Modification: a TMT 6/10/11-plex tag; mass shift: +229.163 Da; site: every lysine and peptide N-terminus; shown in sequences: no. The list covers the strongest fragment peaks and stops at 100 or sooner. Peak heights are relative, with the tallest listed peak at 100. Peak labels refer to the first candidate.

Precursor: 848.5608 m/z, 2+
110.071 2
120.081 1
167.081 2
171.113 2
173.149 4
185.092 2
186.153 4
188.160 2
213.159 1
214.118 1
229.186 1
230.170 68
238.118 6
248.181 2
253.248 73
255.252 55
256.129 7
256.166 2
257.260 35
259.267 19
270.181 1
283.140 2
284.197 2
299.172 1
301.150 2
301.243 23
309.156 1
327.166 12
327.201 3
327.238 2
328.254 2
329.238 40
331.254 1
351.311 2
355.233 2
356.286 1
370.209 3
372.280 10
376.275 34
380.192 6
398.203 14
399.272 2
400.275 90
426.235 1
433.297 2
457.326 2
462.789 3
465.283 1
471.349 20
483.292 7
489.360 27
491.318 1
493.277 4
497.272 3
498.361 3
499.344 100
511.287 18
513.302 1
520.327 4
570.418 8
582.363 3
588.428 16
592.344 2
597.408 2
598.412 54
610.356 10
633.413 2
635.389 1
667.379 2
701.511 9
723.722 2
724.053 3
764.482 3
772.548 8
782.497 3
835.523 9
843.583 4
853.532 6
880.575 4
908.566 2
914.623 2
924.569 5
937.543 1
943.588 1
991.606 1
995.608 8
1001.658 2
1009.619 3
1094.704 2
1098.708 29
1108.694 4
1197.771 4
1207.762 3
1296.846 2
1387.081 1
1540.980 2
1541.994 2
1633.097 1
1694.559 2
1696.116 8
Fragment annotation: y1 (376.275) | y2 (489.360) | y3 (588.428) | y4 (701.511) | y5 (772.548) | y6 (843.583) | y7 (914.623) | y8 (1001.658) | y9 (1098.708) | y10 (1197.771) | y11 (1296.846) | b1 (329.238) | b2 (400.275) | b3 (499.344) | b4 (598.412) | b6 (782.497) | b7 (853.532) | b8 (924.569) | b9 (995.608) | b10 (1108.694) | b11 (1207.762) | y3-18 (570.418) | b6-18 (764.482) | b7-18 (835.523) | a1 (301.243) | a2 (372.280) | a3 (471.349) | prec (1696.116) | internal PS-18 (167.081) | internal AV (171.113) | internal PS (185.092) | internal LV (213.159) | internal AAA (214.118) | internal PSA-18 (238.118) | internal PSA (256.129) | internal AAL (256.166) | internal AVV (270.181) | internal ALV (284.197) | internal SAAA (301.150) | internal PSAA (327.166) | internal AAAL (327.201) | internal AALV (355.233) | internal PSAAA (398.203) | internal PSAAAL (511.287) | tag ion (230.170)
Suggested sequence: VAVVPSAAALVIK
Reliability: 0.99
Modifications: only the fixed ones | Chemical formula: C74[13C]8H144N16[15N]2O19 | Calculated monoisotopic mass: 1695.1064 Da | Precursor error: +0.4 ppm | Matched intensity: 69% | Backbone bonds with an ion: 12 of 12 | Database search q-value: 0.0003 | Neutral mass: 1695.107 Da | Residues whose order the peaks leave open: none

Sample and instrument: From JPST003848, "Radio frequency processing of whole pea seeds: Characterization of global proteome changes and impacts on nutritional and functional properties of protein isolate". The sample was sourced from Lathyrus oleraceus subsp. oleraceus. The sample: material: seed protein isolate. Digested with trypsin. What were the spectra measured on? Q Exactive.